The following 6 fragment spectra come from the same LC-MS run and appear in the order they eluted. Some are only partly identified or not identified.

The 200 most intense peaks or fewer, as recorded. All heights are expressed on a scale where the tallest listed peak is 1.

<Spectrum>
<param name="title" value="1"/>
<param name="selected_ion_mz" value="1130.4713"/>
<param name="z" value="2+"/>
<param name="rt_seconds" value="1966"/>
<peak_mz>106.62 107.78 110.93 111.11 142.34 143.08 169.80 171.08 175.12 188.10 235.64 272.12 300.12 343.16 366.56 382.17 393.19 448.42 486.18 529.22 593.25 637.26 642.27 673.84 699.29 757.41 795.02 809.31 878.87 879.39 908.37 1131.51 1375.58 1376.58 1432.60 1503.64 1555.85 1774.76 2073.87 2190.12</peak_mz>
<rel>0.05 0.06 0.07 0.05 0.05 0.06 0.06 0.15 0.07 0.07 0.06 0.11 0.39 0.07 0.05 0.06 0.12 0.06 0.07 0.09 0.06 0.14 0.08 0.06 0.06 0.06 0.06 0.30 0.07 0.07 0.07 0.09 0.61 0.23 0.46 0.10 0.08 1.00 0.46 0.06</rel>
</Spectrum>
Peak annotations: 143.08 is int. P(+15.99)G-CO, 171.08 is int. P(+15.99)G, 175.12 is y1, 272.12 is a3, 300.12 is b3, 343.16 is int. P(+15.99)GTA, 393.19 is y3, 486.18 is b5, 637.26 is y5, 809.31 is y7, 878.87 is y18-H2O++, 908.37 is y8, 1375.58 is y13, 1376.58 is y13 isotope, 1432.60 is y14, 1503.64 is y15, 1774.76 is y18, 2073.87 is y21
Suggested sequence: GEP(+15.99)GEP(+15.99)GTAGP(+15.99)P(+15.99)GPSVGDEDSMR
Reliability: 35%
Other contenders: GEP(+15.99)GEP(+15.99)GTAGPP(+15.99)GP(+15.99)SVGDEDSMR (confidence 35%)
The site of the modification is ambiguous.

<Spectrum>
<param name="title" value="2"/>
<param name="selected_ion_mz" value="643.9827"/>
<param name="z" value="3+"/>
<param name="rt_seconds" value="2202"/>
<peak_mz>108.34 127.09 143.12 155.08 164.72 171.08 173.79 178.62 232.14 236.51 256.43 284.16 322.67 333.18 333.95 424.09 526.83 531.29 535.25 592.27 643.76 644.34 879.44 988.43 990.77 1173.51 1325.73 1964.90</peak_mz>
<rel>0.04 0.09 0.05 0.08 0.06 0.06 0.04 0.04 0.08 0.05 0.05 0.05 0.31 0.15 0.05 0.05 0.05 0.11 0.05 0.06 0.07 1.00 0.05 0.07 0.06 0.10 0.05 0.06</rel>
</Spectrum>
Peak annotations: 127.09 is a2, 155.08 is b2, 171.08 is int. P(+15.99)G, 232.14 is y2, 284.16 is int. GLP(+15.99), 322.67 is y6++, 531.29 is y5, 535.25 is b6, 592.27 is b7, 879.44 is y18-H2O++, 988.43 is b11, 1173.51 is b13
Suggested sequence: GPP(+15.99)GPP(+15.99)GPP(+15.99)GEQGLP(+15.99)GIEGR
Reliability: 30%
Other contenders: none

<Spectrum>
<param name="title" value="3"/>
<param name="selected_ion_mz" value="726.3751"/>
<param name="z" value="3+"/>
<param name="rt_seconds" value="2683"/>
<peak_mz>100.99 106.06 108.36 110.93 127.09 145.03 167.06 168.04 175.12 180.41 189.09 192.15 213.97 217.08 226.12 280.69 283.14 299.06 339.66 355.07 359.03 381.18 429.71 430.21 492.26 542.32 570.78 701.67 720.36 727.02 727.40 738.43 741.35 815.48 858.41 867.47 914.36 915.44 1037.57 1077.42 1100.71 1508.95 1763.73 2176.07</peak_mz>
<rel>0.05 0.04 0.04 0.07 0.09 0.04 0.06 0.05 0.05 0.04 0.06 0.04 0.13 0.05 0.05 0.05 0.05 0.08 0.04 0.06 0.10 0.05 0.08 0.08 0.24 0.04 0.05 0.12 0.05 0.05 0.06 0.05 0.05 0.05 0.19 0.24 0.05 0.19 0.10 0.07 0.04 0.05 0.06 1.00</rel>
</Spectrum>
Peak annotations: 175.12 is y1, 283.14 is int. GPQ, 381.18 is y7++, 429.71 is y8++, 430.21 is y8++ isotope, 492.26 is y4, 570.78 is y11++, 738.43 is b8, 858.41 is y8, 867.47 is b9, 915.44 is y9, 1037.57 is b11
Suggested sequence: RGLP(+15.99)GALGEIGPQGPPGDP(+15.99)GFR
Reliability: 35%
Other contenders: none

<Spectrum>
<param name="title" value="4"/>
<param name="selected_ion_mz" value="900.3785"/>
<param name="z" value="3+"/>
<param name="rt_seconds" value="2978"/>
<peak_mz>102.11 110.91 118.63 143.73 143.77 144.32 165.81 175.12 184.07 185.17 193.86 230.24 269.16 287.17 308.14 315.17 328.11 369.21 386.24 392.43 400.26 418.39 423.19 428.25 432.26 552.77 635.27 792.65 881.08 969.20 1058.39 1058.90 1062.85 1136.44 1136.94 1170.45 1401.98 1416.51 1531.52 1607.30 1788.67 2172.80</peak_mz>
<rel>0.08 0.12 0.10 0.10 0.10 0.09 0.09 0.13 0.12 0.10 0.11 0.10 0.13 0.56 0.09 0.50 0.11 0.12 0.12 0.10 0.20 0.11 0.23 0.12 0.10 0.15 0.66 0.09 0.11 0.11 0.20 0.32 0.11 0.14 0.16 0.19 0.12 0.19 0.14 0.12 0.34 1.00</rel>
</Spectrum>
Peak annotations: 175.12 is y1, 184.07 is b3-H2O, 287.17 is a4, 315.17 is b4, 328.11 is int. PDD, 400.26 is a5, 423.19 is y3, 428.25 is b5, 635.27 is y5, 1058.39 is y18++, 1058.90 is y18++ isotope, 1136.44 is y20++, 1136.94 is y20++ isotope, 1170.45 is y9, 1416.51 is y11, 1531.52 is y12, 1788.67 is y15, 2172.80 is y19
Suggested sequence: GSGIIVGPDDSAVDMDEC(+45.99)KEPDVC(+45.99)R
Reliability: 90%
Other contenders: none
Elemental formula: C107H175N29O42S5
Mass error: +3.1 ppm
Share of listed intensity explained: 67%
Cleavages seen: 11 of 24
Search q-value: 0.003
Protein: Fibrillin-1 (Fbn1, Q61554)
Location: 2116-2140
Specificity: one end was not made by the enzyme
Order taken from the database: G1-I4, P8-D10, S11-V13, M15-D16, E17-E20, P21-D22, V23-C24

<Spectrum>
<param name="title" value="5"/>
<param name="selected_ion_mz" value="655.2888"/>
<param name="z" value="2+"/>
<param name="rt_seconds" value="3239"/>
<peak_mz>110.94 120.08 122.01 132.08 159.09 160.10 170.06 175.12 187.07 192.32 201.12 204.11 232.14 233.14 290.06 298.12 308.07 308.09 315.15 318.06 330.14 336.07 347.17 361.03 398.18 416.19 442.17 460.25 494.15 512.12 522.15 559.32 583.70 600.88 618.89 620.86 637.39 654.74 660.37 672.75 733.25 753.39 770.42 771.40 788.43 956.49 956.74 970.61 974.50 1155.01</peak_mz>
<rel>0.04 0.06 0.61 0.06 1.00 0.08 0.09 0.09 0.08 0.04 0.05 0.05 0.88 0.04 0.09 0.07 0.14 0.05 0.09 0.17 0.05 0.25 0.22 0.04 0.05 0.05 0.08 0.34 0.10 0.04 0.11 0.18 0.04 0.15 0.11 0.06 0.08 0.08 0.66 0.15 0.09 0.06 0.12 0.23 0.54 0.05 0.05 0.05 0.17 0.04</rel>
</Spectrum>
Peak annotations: 159.09 is imm. W, 160.10 is imm. W isotope, 175.12 is y1, 187.07 is b2, 201.12 is int. TV, 232.14 is y2, 233.14 is y2 isotope, 308.07 is a3, 315.15 is int. WQ, 318.06 is b3-H2O, 330.14 is y3-NH3, 336.07 is b3, 347.17 is y3, 398.18 is int. WQT-H2O, 416.19 is int. WQT, 460.25 is y4, 494.15 is a4, 522.15 is b4, 559.32 is y5, 660.37 is y6, 733.25 is b6-H2O, 770.42 is y7-H2O, 771.40 is y7-NH3, 788.43 is y7, 956.49 is y8-H2O, 974.50 is y8
Suggested sequence: (+27.99)-GTC(+45.99)WQTVIDGR
Reliability: 90%
Other contenders: none
Elemental formula: C54H84N16O18S2
Mass error: +3.0 ppm
Share of listed intensity explained: 73%
Cleavages seen: 9 of 10
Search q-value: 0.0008
Protein: Fibrillin-1 (Fbn1, Q61554)
Location: 853-863
Order taken from the database: G1-T2

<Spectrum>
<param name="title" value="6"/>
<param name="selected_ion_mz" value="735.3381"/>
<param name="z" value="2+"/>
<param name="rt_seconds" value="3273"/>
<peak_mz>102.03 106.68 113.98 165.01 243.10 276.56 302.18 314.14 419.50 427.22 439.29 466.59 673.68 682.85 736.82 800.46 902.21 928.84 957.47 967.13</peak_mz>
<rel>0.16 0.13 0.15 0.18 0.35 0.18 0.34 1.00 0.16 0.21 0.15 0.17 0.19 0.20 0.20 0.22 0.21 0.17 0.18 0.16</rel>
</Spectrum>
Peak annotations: 243.10 is b2, 314.14 is b3, 427.22 is b4
Suggested sequence: (+27.99)-VDALMDEINFM(+15.99)K
Reliability: 25%
Other contenders: (+27.99)-VDALM(+15.99)DEINFMK (confidence 15%)
The site of the modification is ambiguous.

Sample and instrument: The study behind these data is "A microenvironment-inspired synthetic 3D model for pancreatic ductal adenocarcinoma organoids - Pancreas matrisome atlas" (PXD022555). The sample under study is from Mus musculus. Atlas of the normal mouse pancreas matrisome, built to inform a synthetic 3D matrix for pancreatic ductal adenocarcinoma organoids. Extracellular matrix proteins from normal pancreata of 10 C57BL/6 mice were profiled by label-free LC-MS/MS. Sample details: strain: C57BL/6; material: pancreas; health: normal; extract: extracellular matrix proteins. Digested with trypsin. What were the spectra measured on? Q Exactive HF-X.